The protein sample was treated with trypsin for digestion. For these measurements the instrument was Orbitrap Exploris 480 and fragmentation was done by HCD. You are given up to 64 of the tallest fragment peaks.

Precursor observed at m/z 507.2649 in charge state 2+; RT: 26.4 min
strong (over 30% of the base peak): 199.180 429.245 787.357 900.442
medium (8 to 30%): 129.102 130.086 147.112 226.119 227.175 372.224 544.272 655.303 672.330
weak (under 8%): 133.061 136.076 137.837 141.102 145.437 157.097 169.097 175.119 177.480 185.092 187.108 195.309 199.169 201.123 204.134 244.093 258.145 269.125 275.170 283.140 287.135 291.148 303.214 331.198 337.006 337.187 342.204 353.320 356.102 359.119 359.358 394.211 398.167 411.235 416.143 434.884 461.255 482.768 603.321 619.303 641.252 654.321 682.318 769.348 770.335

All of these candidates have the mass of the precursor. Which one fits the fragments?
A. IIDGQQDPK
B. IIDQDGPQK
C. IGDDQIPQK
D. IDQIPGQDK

It is B, IIDQDGPQK.

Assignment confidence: 99%
Labelled peaks: 129.102 is y1-18, 130.086 is y1-17, 147.112 is y1, 199.180 is a2, 226.119 is internal PQ, 227.175 is b2, 244.093 is internal DQ, 258.145 is y2-17, 275.170 is y2, 283.140 is internal GPQ, 342.204 is b3, 359.119 is internal DQD, 372.224 is y3, 398.167 is internal QDGP, 411.235 is y4-18, 416.143 is internal DQDG, 429.245 is y4, 544.272 is y5, 654.321 is y6-18, 655.303 is y6-17, 672.330 is y6, 769.348 is y7-18, 770.335 is y7-17, 787.357 is y7, 900.442 is y8